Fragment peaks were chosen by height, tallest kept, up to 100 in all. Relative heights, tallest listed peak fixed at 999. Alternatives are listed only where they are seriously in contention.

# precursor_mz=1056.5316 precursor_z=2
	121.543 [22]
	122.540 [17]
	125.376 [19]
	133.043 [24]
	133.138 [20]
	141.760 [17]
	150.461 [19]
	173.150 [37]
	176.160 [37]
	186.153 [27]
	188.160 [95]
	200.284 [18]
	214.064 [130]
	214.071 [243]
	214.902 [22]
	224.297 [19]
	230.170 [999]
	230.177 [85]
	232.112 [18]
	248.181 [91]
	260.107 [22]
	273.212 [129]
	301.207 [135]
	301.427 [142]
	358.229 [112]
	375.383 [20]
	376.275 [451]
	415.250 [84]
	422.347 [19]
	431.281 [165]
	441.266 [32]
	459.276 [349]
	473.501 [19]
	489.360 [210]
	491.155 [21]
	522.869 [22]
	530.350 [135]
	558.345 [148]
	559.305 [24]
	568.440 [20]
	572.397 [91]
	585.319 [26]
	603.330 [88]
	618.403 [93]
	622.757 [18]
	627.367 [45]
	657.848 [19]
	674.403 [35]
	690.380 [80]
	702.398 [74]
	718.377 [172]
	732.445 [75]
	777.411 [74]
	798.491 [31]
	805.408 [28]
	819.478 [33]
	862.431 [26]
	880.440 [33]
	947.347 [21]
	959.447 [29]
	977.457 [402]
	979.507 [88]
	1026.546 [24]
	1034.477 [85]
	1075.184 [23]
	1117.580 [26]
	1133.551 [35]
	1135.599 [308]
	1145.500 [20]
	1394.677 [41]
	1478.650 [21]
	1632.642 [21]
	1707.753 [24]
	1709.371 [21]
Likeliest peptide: [TMT6plex]-AGTVC[Carbamidomethyl]SGN[Deamidated]GVC[Carbamidomethyl]SNELK[TMT6plex], probability 0.99
PTMs: a TMT 6/10/11-plex tag on the N-terminus, carbamidomethylation on C5, deamidation on N8, carbamidomethylation on C11 and a TMT 6/10/11-plex tag on K16
Chemical formula: C80[13C]8H148N22[15N]2O31S2
Calculated monoisotopic mass: 2111.0393 Da
Mass error: +4.4 ppm
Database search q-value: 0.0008
Peak assignments: 133.043 -> Imm-C(cam), 230.170 -> intact tag, 232.112 -> int. VC[Carbamidomethyl]-CO, 260.107 -> int. VC[Carbamidomethyl], 273.212 -> a_1, 301.207 -> b_1, 358.229 -> b_2, 376.275 -> y_1, 431.281 -> a_3, 441.266 -> b_3-H2O, 459.276 -> b_3, 489.360 -> y_2, 491.155 -> int. C[Carbamidomethyl]SNE, 530.350 -> a_4, 558.345 -> b_4, 618.403 -> y_3, 690.380 -> a_5, 718.377 -> b_5, 732.445 -> y_4, 777.411 -> a_6, 805.408 -> b_6, 819.478 -> y_5, 862.431 -> b_7, 959.447 -> b_8-H2O, 977.457 -> b_8, 979.507 -> y_6, 1034.477 -> b_9, 1117.580 -> y_8-H2O, 1133.551 -> b_10, 1135.599 -> y_8, 1394.677 -> y_11

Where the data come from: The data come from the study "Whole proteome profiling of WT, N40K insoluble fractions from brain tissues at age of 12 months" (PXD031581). Sample: Mus musculus. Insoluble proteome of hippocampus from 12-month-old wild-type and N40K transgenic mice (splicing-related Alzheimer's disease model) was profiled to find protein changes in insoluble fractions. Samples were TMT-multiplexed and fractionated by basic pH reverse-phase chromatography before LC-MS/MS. Recorded for this sample: run type: fraction series; material: hippocampus; time: 12 months of age; extract: RIPA-insoluble fraction (8 M urea, 2% SDS); tmt mix: wild type and N40K transgenic; fraction: 34. Protein digestion was performed with trypsin. Run on Q Exactive HF, fragmented with HCD.